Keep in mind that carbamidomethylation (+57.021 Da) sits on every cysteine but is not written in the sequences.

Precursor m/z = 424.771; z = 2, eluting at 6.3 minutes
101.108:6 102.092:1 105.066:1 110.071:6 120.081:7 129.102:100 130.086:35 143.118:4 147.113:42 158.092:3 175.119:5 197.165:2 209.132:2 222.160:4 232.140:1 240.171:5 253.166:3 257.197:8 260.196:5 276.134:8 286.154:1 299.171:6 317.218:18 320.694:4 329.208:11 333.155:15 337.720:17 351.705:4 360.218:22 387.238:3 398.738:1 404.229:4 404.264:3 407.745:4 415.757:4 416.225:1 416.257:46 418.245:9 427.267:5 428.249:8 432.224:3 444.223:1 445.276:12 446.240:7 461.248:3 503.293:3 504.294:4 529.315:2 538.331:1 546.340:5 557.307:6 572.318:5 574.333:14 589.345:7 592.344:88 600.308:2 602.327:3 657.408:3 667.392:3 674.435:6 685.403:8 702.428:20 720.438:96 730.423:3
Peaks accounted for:
- 147.113: y1
- 260.196: y2
- 317.218: y3
- 445.276: y4
- 592.344: y5
- 720.438: y6
- 257.197: b2
- 404.264: b3
- 589.345: b5
- 702.428: b6
- 129.102: y1-H2O
- 130.086: y1-NH3
- 427.267: y4-H2O
- 428.249: y4-NH3
- 240.171: b2-NH3
- 387.238: b3-NH3
- 572.318: b5-NH3
- 685.403: b6-NH3
- 101.108: a1
- 674.435: a6
- 416.257: precursor-NH3++
- 276.134: int(FQ)
- 299.171: int(QGI)
- 333.155: int(FQG)
- 404.229: int(KFQ)
- 446.240: int(FQGI)
- 461.248: int(KFQG)
- 120.081: imm. F
Leading candidate: KKFQGIK
Confidence: 0.99
Alternatives: none in contention
Modifications: none
Elemental formula: C40H69N11O9
Theoretical neutral mass: 847.5280 Da
Matched intensity: 78%
Bonds covered: 6 of 6
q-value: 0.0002
Precursor neutral mass: 847.527 Da
Order not shown by the fragments: none

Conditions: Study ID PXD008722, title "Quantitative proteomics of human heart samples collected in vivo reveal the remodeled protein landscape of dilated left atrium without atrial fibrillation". Taxon: Homo sapiens. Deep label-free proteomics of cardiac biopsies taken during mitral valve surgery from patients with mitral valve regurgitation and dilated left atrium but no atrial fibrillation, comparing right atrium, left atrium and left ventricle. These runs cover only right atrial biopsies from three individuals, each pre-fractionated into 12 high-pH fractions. Digest: trypsin. Tandem mass spectra were obtained on Q Exactive by means of HCD fragmentation.